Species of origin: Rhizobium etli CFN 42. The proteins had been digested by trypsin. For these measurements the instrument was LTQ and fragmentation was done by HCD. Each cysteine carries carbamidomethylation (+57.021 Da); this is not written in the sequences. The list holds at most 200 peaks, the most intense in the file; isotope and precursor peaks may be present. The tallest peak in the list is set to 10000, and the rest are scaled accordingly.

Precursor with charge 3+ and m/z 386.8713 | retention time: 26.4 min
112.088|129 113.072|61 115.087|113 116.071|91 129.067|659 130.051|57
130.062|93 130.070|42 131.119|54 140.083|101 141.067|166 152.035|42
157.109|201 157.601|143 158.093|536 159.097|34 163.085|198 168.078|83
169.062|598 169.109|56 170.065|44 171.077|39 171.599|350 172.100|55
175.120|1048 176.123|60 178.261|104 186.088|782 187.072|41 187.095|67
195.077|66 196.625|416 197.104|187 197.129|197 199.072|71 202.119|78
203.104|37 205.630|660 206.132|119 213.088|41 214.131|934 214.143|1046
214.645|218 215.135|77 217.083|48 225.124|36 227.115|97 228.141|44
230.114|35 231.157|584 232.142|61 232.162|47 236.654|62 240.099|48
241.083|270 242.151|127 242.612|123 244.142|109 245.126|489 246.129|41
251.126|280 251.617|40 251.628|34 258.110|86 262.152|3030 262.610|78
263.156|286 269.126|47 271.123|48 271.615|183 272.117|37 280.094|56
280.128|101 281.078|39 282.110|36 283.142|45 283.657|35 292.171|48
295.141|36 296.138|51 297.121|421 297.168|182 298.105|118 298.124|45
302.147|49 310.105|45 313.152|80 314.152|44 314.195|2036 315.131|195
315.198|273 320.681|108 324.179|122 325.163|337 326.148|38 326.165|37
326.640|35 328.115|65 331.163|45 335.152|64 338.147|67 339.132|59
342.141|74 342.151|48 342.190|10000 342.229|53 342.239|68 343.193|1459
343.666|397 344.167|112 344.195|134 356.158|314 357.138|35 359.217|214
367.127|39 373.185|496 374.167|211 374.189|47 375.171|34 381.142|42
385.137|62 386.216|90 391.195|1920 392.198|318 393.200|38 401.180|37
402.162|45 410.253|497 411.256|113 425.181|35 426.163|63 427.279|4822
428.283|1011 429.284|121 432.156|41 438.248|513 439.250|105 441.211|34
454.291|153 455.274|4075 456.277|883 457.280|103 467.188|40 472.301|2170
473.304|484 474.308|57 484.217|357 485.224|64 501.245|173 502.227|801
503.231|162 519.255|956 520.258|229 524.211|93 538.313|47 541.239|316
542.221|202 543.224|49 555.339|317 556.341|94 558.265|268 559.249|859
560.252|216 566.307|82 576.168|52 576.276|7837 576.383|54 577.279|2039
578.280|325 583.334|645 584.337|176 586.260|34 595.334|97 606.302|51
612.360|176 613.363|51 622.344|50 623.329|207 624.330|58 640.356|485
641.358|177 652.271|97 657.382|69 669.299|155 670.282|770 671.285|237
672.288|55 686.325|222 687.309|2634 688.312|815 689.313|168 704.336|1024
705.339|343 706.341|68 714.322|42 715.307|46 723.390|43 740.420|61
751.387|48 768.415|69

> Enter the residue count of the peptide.
The peptide has 10 residues.

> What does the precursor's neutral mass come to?
1157.592 Da. Working: subtract the proton mass 1.00728 from the m/z, then multiply by 3.

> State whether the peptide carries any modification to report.
No, nothing to report.

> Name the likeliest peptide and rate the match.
{"RGQIQGQESR": "99%"}

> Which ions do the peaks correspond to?
112.088 is imm. R-17; 157.109 is y1-18; 158.093 is y1-17; 159.097 is y1-17+i; 163.085 is b3-17^2; 171.599 is b3^2; 172.100 is b3^2+i; 175.120 is y1; 176.123 is y1+i; 186.088 is internal GQ; 187.095 is y3-18^2; 197.104 is b2-17; 199.072 is internal ES-18; 214.131 is b2; 215.135 is b2+i; 217.083 is internal ES; 228.141 is b4^2; 230.114 is internal QE-28; 240.099 is internal QE-18; 242.151 is internal QI; 244.142 is y2-18; 245.126 is y2-17; 246.129 is y2-17+i; 251.126 is y4-18^2; 251.617 is y4-17^2; 251.628 is y4-18^2+i; 258.110 is internal QE; 262.152 is y2; 263.156 is y2+i; 280.128 is y5-17^2; 283.657 is b5-17^2; 292.171 is b5^2; 297.121 is internal GQE-18; 298.124 is internal GQE-18+i; 314.195 is a3; 315.131 is internal GQE; 315.198 is a3+i; 320.681 is b6^2; 324.179 is b3-18; 325.163 is b3-17; 326.165 is b3-17+i; 342.190 is b3; 343.193 is b3+i; 343.666 is y6-18^2; 344.167 is y6-18^2+i; 344.195 is b3+2i; 373.185 is y3-18; 374.167 is y3-17; 374.189 is y3-18+i; 375.171 is y3-17+i; 391.195 is y3; 392.198 is y3+i; 393.200 is y3+2i; 402.162 is internal GQES; 427.279 is a4; 428.283 is a4+i; 429.284 is a4+2i; 438.248 is b4-17; 439.250 is b4-17+i; 455.274 is b4; 456.277 is b4+i; 457.280 is b4+2i; 501.245 is y4-18; 502.227 is y4-17; 503.231 is y4-17+i; 519.255 is y4; 520.258 is y4+i; 555.339 is a5; 556.341 is a5+i; 558.265 is y5-18; 559.249 is y5-17; 560.252 is y5-17+i; 566.307 is b5-17; 576.276 is y5; 577.279 is y5+i; 578.280 is y5+2i; 583.334 is b5; 584.337 is b5+i; 612.360 is a6; 613.363 is a6+i; 622.344 is b6-18; 623.329 is b6-17; 624.330 is b6-17+i; 640.356 is b6; 641.358 is b6+i; 686.325 is y6-18; 687.309 is y6-17; 688.312 is y6-17+i; 689.313 is y6-17+2i; 704.336 is y6; 705.339 is y6+i; 706.341 is y6+2i; 740.420 is a7; 751.387 is b7-17; 768.415 is b7

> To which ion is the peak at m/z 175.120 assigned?
Ion y1 is the peak at m/z 175.120: the last residue (R), charge 1+.

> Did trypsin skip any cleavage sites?
1, on the C-terminal side of R1.